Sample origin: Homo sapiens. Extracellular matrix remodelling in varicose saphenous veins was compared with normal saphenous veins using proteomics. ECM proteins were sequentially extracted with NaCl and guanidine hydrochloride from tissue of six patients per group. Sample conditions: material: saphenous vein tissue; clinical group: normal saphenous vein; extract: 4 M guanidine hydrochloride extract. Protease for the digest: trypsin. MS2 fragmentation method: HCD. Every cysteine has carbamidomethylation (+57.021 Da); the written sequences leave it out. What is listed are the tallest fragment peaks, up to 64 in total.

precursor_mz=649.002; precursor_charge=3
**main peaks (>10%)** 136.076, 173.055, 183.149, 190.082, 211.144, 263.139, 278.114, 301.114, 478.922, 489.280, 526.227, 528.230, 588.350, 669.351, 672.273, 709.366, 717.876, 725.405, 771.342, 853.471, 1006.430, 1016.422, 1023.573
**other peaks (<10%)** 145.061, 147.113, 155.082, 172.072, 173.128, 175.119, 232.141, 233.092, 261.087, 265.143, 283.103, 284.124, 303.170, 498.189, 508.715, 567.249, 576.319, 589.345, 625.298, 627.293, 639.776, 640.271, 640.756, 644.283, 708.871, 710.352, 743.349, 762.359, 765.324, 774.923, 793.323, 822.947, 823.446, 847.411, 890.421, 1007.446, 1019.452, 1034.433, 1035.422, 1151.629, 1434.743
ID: DGQPLPGEGAGLQHVSAVGR (0.99)
Modified residues: none; Formula: C82H133N27O28; Cleavages seen: 12 of 19; Protein match: Hemicentin-2 (HMCN2, Q8NDA2); Residues: 2208-2227; Precursor neutral mass: 1943.984 Da
Fragment ions: 145.061 is a2, 173.055 is b2, 175.119 is y1, 232.141 is y2, 283.103 is b3-18, 284.124 is internal-PGE, 301.114 is b3, 489.280 is y5, 576.319 is y12^2, 588.350 is y6, 669.351 is y14^2, 708.871 is y15-18^2, 709.366 is y15-17^2, 717.876 is y15^2, 725.405 is y7, 822.947 is y17^2, 823.446 is y17^2 13C, 853.471 is y8, 1023.573 is y10, 1151.629 is y12, 1434.743 is y15